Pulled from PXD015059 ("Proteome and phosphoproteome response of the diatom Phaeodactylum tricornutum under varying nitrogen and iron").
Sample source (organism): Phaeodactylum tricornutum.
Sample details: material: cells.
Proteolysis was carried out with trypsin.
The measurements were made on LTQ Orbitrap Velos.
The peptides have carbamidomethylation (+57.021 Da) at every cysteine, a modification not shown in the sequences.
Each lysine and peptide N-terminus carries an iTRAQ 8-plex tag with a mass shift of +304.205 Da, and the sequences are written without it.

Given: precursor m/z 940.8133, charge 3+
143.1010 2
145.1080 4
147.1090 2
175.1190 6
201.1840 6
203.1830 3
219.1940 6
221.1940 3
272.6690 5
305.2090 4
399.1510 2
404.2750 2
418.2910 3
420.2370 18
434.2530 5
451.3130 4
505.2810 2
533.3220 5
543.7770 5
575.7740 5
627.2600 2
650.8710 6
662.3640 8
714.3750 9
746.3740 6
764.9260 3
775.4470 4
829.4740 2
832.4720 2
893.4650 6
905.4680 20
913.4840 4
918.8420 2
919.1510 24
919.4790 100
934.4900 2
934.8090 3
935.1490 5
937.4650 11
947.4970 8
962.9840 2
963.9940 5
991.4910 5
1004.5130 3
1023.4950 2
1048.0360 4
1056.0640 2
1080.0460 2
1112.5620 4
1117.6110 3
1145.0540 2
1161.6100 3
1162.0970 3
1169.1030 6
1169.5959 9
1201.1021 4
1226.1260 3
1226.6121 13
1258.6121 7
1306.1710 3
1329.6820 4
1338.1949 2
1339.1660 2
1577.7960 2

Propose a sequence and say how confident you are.
  DIELGN(+0.98)GLPDIIDREACLQAM(+15.99)R: very high

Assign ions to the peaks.
175.1190 [y(1)], 575.7740 [y(9)²⁺], 746.3740 [y(12)²⁺], 937.4650 [y(16)²⁺], 1023.4950 [y(18)²⁺], 1080.0460 [y(19)²⁺], 1201.1021 [y(21)²⁺], 420.2370 [b(1)], 533.3220 [b(2)], 662.3640 [b(3)], 775.4470 [b(4)], 832.4720 [b(5)], 947.4970 [b(6)], 1004.5130 [b(7)], 1117.6110 [b(8)], 1329.6820 [b(10)], 543.7770 [y(9)-CH4SO²⁺], 714.3750 [y(12)-CH4SO²⁺], 991.4910 [y(18)-CH4SO²⁺], 1048.0360 [y(19)-CH4SO²⁺], 1169.1030 [y(21)-CH4SO²⁺], 905.4680 [b(14)-NH3²⁺], 919.4790 [precursor-CH4SO³⁺], 934.8090 [precursor-H2O³⁺], 935.1490 [precursor-H2O³⁺+i], 1169.5959 [y(21)-CH4SO²⁺+i]

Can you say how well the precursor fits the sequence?
The expected m/z is 940.8106, making the error +2.8 ppm.

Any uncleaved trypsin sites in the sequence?
Number missed: 1, directly after R14.